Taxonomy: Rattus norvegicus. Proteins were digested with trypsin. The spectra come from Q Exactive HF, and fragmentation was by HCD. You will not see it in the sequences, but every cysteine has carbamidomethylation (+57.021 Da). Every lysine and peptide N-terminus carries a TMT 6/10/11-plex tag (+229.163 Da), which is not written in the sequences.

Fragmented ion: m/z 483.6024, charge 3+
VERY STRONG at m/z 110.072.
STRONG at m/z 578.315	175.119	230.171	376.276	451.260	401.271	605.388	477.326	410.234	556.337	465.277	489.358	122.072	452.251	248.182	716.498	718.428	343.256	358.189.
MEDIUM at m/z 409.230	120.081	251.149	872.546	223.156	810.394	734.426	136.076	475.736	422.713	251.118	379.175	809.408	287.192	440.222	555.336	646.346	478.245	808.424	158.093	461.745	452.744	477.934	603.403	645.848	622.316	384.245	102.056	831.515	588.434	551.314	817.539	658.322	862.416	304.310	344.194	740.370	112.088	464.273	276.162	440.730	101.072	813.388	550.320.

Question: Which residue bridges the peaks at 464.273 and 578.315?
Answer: The difference is 114.042, which corresponds to asparagine (N), residue mass 114.043.

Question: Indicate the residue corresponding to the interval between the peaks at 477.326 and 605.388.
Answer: A difference of 128.062 is observed; it matches glutamine (Q), residue mass 128.059.

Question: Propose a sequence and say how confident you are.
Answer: SFNHEQTK
Match probability: 99%

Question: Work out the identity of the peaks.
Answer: 376.276 y1 +K | 477.326 y2 +T | 605.388 y3 +Q | 734.426 y4 +E | 464.273 b2 +SF | 578.315 b3 +N | 358.189 b4²⁺ +H | 422.713 b5²⁺ +E | 550.320 a3 | 101.072 immonium Q | 102.056 immonium E | 110.072 immonium H | 120.081 immonium F | 230.171 intact tag

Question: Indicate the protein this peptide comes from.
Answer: Protocadherin-19 (Pcdh19, A0A0G2K8I5), residues 520 to 527.

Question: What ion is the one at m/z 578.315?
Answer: The ion b3 accounts for m/z 578.315: the first 3 residues (SFN), charge 1+.

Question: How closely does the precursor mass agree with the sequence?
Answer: By calculation the m/z is 483.6015, which means an error of +2.0 ppm.

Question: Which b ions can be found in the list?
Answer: b2, b3, b4 and b5.